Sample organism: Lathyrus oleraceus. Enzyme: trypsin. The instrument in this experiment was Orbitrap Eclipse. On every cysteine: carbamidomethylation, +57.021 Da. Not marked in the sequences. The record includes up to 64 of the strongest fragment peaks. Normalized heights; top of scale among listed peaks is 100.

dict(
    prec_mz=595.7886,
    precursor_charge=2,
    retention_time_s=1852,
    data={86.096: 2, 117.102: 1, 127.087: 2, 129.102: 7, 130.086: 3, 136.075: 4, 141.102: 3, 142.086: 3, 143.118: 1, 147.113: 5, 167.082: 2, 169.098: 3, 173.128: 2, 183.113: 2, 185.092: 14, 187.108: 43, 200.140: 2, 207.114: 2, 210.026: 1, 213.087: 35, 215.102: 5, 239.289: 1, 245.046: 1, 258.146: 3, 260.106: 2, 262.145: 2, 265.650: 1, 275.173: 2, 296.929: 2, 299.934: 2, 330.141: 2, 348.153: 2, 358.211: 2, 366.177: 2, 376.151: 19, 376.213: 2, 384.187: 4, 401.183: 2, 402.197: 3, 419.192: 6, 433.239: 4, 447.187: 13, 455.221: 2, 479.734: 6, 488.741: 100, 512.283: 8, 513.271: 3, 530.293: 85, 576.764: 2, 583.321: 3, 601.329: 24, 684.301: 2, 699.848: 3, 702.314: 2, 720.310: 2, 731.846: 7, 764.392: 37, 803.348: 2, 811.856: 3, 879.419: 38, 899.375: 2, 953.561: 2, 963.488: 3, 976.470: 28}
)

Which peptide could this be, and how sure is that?
DVPDYAPGTQK
Conf.: almost certain, 99%

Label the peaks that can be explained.
y1 at 147.11, y2 at 275.17, y3 at 376.21, y4 at 433.24, y5 at 530.29, y5++ at 265.65, y6 at 601.33, y7 at 764.39, y8 at 879.42, y9 at 976.47, y9++ at 488.74, b2 at 215.10, y1-H2O at 129.10, y1-NH3 at 130.09, y2-NH3 at 258.15, y3-H2O at 358.21, y5-H2O at 512.28, y5-NH3 at 513.27, y6-H2O at 583.32, y9-H2O++ at 479.73, a2 at 187.11, int. AP-CO at 141.10, int. AP at 169.10, int. PD-CO at 185.09, int. PD at 213.09, int. PDY at 376.15, int. PGTQ at 384.19, int. PDYA at 447.19, imm Y at 136.08

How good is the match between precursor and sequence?
Using the theoretical m/z of 595.7880, one obtains an error of +0.9 ppm.

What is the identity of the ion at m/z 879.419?
m/z 879.419, ion y8, the last 8 residues (DYAPGTQK), charge 1+.

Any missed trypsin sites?
No missed cleavages.

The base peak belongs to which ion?
mz=488.741; ion=y9++; description=the last 9 residues (PDYAPGTQK), charge 2+